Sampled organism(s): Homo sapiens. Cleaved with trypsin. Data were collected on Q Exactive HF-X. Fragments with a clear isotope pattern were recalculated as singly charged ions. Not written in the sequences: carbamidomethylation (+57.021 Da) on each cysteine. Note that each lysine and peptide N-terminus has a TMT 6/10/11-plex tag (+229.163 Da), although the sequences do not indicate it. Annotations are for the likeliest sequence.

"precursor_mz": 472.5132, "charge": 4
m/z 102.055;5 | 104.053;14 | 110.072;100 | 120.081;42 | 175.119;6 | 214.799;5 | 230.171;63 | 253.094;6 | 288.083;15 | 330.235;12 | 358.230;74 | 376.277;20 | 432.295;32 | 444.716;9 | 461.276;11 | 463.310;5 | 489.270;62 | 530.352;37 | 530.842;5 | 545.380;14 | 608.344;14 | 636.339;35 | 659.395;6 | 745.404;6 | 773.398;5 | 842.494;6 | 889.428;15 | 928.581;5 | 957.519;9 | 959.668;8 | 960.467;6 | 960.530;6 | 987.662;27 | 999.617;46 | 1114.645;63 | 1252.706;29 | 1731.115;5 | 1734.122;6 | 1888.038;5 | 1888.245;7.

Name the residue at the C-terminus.
K = lysine.

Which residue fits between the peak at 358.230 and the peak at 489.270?
The match is methionine (M): gap 131.040, residue mass 131.040.

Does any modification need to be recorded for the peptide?
No, none.

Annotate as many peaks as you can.
ion	m/z
y1 +K	376.277
y3 +PG	530.352
y4 +E	659.395
y6 +LR	928.581
y7 +A	999.617
y8 +D	1114.645
b1 +Q	358.230
b2 +M	489.270
b3 +F	636.339
b4 +H	773.398
b5^2 +D	444.716
a1	330.235
a2	461.276
a3	608.344
a4	745.404
int. HD	253.094
imm(E)	102.055
imm(M)	104.053
imm(H)	110.072
imm(F)	120.081
tag ion	230.171

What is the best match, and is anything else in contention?
QMFHDALREPGK (firm)

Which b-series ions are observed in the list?
b1, b2, b3, b4 and b5.

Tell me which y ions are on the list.
y1, y3, y4, y6, y7 and y8.